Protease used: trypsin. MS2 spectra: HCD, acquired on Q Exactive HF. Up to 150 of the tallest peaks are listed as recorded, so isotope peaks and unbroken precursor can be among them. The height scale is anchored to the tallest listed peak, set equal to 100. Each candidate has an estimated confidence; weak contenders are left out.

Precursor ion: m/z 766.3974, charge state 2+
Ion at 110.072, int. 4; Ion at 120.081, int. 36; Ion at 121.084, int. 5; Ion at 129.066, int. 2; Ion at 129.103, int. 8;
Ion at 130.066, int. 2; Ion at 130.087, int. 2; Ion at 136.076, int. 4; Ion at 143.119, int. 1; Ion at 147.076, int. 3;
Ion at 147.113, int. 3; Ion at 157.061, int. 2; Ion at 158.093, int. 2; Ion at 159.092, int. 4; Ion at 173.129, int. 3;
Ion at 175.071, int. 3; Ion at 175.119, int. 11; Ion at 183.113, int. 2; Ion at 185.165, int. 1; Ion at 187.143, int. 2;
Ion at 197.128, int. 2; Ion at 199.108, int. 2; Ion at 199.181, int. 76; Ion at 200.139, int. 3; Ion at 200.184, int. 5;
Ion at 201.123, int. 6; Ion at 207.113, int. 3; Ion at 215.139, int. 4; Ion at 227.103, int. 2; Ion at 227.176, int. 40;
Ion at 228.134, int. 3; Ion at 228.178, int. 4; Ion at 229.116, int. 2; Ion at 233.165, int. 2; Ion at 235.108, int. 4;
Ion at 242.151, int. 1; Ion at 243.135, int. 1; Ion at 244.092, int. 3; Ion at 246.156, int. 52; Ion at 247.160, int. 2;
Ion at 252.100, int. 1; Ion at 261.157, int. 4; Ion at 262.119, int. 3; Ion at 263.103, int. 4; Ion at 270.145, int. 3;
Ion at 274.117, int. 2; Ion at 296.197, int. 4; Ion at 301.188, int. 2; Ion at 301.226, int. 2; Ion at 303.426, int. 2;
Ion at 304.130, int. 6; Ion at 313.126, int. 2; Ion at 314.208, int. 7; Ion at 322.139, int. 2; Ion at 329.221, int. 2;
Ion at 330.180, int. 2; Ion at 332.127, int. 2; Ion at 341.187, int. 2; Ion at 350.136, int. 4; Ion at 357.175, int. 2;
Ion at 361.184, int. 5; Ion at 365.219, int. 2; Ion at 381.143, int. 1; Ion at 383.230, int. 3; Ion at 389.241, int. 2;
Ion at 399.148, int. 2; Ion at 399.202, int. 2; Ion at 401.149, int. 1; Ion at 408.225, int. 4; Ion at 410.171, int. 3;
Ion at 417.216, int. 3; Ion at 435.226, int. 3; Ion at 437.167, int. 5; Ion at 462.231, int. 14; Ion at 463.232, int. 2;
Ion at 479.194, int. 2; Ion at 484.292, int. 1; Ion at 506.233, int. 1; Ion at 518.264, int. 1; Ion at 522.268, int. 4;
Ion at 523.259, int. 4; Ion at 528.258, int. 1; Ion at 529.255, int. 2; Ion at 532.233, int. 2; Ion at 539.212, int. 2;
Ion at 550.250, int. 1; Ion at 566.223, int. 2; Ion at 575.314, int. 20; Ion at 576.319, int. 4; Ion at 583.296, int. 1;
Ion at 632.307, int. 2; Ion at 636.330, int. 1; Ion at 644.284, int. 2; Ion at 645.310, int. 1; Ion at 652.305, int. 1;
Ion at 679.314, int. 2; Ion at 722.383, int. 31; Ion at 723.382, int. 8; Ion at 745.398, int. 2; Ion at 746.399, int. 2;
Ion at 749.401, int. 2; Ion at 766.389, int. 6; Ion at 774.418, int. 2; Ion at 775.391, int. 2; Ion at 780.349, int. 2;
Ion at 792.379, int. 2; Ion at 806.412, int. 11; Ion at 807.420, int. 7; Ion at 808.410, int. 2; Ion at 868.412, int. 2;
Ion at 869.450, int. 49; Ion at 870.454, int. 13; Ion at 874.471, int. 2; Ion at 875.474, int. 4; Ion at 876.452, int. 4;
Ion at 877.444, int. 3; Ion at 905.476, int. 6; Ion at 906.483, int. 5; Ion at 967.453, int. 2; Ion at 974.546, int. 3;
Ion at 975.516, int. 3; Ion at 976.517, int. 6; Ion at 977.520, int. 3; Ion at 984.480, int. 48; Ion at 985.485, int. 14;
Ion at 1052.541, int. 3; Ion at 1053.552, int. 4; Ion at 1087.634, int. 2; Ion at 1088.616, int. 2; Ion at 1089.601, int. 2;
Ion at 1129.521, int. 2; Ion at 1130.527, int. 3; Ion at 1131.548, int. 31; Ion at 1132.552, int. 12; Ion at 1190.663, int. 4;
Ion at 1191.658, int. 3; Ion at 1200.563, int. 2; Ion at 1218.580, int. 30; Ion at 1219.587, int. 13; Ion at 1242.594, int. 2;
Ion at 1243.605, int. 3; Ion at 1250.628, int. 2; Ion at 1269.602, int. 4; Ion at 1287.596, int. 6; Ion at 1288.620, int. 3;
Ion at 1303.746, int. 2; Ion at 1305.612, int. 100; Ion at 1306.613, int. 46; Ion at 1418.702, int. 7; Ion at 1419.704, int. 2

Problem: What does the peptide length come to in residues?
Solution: Residue count: 13.

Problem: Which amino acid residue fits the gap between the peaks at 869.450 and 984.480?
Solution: With a residue mass of 115.027, aspartate (D) matches the gap of 115.030.

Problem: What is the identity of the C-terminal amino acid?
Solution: Arginine, R.

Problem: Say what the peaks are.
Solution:
175.119 → y1 +R
246.156 → y2 +A
361.184 → y3 +D
462.231 → y4 +T
575.314 → y5 +L
722.383 → y6 +F
869.450 → y7 +F
435.226 → y7²⁺
984.480 → y8 +D
1131.548 → y9 +F
1218.580 → y10 +S
1305.612 → y11 +S
1418.702 → y12 +L
227.176 → b2 +LL
314.208 → b3 +S
158.093 → y1-NH3
967.453 → y8-NH3
1200.563 → y10-H2O
1287.596 → y11-H2O
296.197 → b3-H2O
383.230 → b4-H2O
1052.541 → b9-H2O
199.181 → a2
766.389 → precursor²⁺
147.076 → int SS-CO
157.061 → int SS-H2O
173.129 → int LS-CO
175.071 → int SS
183.113 → int LS-H2O
187.143 → int LT-CO
197.128 → int LT-H2O
201.123 → int LS
207.113 → int SF-CO
215.139 → int LT
235.108 → int SF
263.103 → int FD
304.130 → int SSF-H2O
322.139 → int SSF
332.127 → int SFD-H2O
350.136 → int SFD
410.171 → int FDF
437.167 → int SSFD
523.259 → int DFFL
120.081 → immonium F
121.084 → immonium F isotope
200.184 → a2 isotope
228.178 → b2 isotope
247.160 → y2 isotope
463.232 → y4 isotope
576.319 → y5 isotope
723.382 → y6 isotope
870.454 → y7 isotope
985.485 → y8 isotope
1132.552 → y9 isotope
1219.587 → y10 isotope
1306.613 → y11 isotope
1419.704 → y12 isotope

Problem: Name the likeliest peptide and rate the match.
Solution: LLSSFDFFLTDAR
Assignment confidence: 0.99

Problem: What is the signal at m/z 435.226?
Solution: m/z 435.226 is assigned as y7²⁺, that is, the last 7 residues (FFLTDAR), charge 2+.

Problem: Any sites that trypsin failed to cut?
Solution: None.

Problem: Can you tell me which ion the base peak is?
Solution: The ion y11 accounts for m/z 1305.612: the last 11 residues (SSFDFFLTDAR), charge 1+.

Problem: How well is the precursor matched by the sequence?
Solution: Calculated m/z 766.3932 implies an error of +5.5 ppm.